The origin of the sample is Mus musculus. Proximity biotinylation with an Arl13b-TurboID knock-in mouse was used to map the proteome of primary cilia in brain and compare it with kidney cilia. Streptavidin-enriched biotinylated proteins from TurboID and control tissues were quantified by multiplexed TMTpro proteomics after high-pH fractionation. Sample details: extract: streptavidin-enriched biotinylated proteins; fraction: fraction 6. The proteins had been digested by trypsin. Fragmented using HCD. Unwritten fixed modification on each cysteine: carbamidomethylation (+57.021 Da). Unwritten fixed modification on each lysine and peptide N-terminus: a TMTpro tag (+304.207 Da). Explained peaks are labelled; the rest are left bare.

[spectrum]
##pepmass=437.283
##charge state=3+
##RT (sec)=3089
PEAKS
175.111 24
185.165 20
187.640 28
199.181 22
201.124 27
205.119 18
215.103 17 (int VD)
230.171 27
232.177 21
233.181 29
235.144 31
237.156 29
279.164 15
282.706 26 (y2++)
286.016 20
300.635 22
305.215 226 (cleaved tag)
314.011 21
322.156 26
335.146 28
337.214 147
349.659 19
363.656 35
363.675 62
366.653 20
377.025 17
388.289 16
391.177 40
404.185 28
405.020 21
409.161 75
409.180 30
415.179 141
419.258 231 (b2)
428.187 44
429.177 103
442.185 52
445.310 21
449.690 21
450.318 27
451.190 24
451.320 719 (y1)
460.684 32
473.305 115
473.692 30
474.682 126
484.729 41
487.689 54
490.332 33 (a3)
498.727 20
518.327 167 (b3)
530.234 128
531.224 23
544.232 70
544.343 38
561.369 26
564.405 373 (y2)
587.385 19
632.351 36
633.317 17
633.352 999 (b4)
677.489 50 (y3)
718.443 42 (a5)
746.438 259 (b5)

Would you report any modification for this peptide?
None to report.

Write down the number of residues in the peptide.
Peptide length = 7 residues.

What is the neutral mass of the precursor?
It comes to 1308.827 Da, via (m/z − 1.00728) × 3.

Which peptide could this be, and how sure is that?
GGVDILK [90%]

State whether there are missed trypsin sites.
No, none.

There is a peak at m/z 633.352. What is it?
Ion b4 is the peak at m/z 633.352: the first 4 residues (GGVD), charge 1+.